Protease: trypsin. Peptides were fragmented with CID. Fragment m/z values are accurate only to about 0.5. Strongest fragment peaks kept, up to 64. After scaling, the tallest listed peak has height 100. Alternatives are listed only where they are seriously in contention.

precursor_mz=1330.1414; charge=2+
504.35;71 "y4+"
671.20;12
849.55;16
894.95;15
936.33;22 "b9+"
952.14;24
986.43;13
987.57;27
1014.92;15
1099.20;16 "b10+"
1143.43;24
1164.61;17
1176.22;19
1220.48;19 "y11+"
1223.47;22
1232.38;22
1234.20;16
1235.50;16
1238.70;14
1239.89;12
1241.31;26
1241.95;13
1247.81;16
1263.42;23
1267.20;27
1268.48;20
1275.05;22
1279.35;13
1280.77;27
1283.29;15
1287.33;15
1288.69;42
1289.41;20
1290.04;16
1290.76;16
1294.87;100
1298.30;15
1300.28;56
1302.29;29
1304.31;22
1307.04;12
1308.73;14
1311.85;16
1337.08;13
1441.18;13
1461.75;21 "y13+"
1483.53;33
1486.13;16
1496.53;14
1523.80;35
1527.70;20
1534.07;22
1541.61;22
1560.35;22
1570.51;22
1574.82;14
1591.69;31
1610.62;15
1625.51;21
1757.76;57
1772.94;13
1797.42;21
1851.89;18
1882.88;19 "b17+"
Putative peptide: DGFTTLDSVYVQLENLSSADPPYK [0.90]
Mods: none | Chemical formula: C119H179N27O42 | Precursor error: -0.7 ppm | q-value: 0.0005 | Order taken from the database: D1-V9, Q12-L13, E14-S17, S18-D20, P21-K24